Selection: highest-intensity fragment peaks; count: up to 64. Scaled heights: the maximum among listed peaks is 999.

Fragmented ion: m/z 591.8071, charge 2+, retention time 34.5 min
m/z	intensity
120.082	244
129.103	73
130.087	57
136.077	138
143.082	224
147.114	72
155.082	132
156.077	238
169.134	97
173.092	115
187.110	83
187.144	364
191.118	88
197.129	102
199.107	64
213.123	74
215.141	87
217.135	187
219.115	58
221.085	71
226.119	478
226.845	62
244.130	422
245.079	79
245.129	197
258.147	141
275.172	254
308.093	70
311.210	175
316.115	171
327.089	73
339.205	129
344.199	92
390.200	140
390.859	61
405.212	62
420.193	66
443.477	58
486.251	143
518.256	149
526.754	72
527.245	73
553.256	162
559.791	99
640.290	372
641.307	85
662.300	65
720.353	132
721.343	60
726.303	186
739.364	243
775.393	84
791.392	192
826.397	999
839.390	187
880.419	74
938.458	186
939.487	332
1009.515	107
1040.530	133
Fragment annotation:
* 147.114 = y_1 +K
* 275.172 = y_2 +Q
* 390.200 = y_3 +D
* 553.256 = y_4 +Y
* 640.290 = y_5 +S
* 739.364 = y_6 +V
* 826.397 = y_7 +S
* 939.487 = y_8 +I
* 1040.530 = y_9 +T
* 143.082 = b_2 +AA
* 244.130 = b_3 +T
* 129.103 = y_1-H2O
* 130.087 = y_1-NH3
* 258.147 = y_2-NH3
* 226.119 = b_3-H2O
* 339.205 = b_4-H2O
* 775.393 = b_8-H2O
* 155.082 = int. AT-H2O
* 173.092 = int. AT
* 187.110 = int. SV
* 187.144 = int. TI-CO
* 197.129 = int. TI-H2O
* 215.141 = int. TI
* 136.077 = imm Y
What it could be: {"AATISVSYDQK": 0.90}
Molecular formula: C51H83N13O19
Theoretical neutral mass: 1181.5928 Da
Error: +5.8 ppm
Bond coverage: 9 of 10

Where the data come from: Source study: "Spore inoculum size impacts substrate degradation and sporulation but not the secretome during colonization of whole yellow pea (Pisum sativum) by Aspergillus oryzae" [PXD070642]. Species in the dataset: Lathyrus oleraceus and Aspergillus oryzae RIB40. Recorded for this sample: material: aqueous extract of colonized pea; time: 7 days; medium: whole yellow pea (solid-state fermentation). Protease: trypsin. Source instrument: Orbitrap Exploris 480.